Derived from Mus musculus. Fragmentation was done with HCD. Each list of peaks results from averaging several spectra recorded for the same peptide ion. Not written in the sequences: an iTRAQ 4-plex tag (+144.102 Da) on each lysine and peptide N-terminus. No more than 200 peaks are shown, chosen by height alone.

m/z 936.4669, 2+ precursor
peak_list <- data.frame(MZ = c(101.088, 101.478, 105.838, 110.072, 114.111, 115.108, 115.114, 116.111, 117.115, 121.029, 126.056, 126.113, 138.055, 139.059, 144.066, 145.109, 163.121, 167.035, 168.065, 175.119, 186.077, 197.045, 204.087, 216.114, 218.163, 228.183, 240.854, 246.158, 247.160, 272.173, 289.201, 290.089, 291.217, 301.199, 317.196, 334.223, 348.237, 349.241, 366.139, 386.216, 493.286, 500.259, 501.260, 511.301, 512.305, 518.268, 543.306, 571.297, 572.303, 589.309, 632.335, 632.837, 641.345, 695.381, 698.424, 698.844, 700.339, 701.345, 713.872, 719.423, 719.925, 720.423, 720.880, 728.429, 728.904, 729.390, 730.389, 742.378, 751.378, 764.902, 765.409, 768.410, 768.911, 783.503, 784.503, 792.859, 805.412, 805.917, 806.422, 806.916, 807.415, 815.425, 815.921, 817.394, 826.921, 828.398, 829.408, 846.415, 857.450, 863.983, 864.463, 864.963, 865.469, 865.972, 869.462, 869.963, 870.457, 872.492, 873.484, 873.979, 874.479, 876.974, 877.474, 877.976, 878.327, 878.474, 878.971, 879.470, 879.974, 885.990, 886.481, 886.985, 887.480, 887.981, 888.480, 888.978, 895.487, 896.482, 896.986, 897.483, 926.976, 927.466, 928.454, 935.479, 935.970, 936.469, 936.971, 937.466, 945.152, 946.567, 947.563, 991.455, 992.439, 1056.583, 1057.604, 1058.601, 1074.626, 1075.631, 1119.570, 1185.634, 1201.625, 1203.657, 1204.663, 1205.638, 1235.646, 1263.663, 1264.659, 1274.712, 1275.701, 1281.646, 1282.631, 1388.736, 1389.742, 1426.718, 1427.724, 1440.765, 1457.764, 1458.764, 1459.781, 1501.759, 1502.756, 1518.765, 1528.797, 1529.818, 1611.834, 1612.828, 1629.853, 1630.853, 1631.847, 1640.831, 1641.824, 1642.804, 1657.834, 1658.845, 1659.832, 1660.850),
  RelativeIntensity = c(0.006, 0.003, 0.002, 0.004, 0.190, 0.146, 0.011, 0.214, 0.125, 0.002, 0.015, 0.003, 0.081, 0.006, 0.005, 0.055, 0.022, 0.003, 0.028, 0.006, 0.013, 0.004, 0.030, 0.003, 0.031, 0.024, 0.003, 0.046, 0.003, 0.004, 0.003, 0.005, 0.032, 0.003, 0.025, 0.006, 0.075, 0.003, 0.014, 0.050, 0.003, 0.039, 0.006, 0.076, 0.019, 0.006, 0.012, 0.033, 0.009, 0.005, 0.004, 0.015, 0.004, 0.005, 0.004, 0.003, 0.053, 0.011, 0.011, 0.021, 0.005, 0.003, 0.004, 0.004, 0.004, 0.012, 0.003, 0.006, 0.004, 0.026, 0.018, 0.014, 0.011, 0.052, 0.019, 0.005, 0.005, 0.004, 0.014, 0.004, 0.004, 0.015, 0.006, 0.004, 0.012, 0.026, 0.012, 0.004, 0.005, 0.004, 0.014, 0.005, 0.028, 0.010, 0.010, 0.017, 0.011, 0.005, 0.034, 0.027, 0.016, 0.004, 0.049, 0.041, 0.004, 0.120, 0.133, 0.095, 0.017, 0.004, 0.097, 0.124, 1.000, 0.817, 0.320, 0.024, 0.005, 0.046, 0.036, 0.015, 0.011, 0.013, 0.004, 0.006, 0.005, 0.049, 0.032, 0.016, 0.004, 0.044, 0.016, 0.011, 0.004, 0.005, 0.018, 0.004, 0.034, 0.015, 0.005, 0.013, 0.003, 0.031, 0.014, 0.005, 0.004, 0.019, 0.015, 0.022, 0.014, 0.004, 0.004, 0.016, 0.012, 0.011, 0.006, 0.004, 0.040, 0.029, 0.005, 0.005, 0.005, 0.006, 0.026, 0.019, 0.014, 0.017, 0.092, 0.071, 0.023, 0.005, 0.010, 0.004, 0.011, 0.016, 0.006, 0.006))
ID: TAS[Phospho]NAEQYKYGK
Probability: 99%
Competing matches: none found
Modifications: phosphorylation on S3; Share of listed intensity explained: 69%; Cleavages seen: 11 of 11; Species: Mus musculus; Stretches of unproven order: none
What each peak is: 114.111 (tag reporter) | 115.108 (tag reporter) | 115.114 (tag reporter) | 116.111 (tag reporter) | 117.115 (tag reporter) | 145.109 (intact tag) | 218.163 (a1+) | 246.158 (b1+) | 247.160 (b1+ M+1) | 289.201 (a2+) | 291.217 (y1+) | 317.196 (b2+) | 348.237 (y2+) | 349.241 (y2+ M+1) | 386.216 (b3-H3PO4+) | 493.286 (y3-H2O+) | 500.259 (b4-H3PO4+) | 501.260 (b4-H3PO4+ M+1) | 511.301 (y3+) | 512.305 (y3+ M+1) | 571.297 (b5-H3PO4+) | 572.303 (b5-H3PO4+ M+1) | 632.335 (b9-H3PO4++) | 700.339 (b6-H3PO4+) | 701.345 (b6-H3PO4+ M+1) | 713.872 (b10-H3PO4++) | 729.390 (y10-H3PO4++) | 742.378 (b11-H3PO4++) | 764.902 (y11-H3PO4++) | 765.409 (y11-H3PO4++ M+1) | 783.503 (y4+) | 784.503 (y4+ M+1) | 828.398 (b7-H3PO4+) | 829.408 (b7-H3PO4+ M+1) | 887.480 (precursor-H3PO4++) | 887.981 (precursor-H3PO4++ M+1) | 888.480 (precursor-H3PO4++ M+2) | 888.978 (precursor-H3PO4++ M+3) | 927.466 (precursor-H2O++) | 936.469 (precursor++) | 936.971 (precursor++ M+1) | 937.466 (precursor++ M+2) | 946.567 (y5+) | 947.563 (y5+ M+1) | 991.455 (b8-H3PO4+) | 1057.604 (y6-NH3+) | 1058.601 (y6-NH3+ M+1) | 1074.626 (y6+) | 1075.631 (y6+ M+1) | 1185.634 (y7-H2O+) | 1203.657 (y7+) | 1204.663 (y7+ M+1) | 1263.663 (b9-H3PO4+) | 1264.659 (b9-H3PO4+ M+1) | 1274.712 (y8+) | 1275.701 (y8+ M+1) | 1388.736 (y9+) | 1389.742 (y9+ M+1) | 1426.718 (b10-H3PO4+) | 1427.724 (b10-H3PO4+ M+1) | 1457.764 (y10-H3PO4+) | 1458.764 (y10-H3PO4+ M+1) | 1459.781 (y10-H3PO4+ M+2) | 1528.797 (y11-H3PO4+) | 1529.818 (y11-H3PO4+ M+1)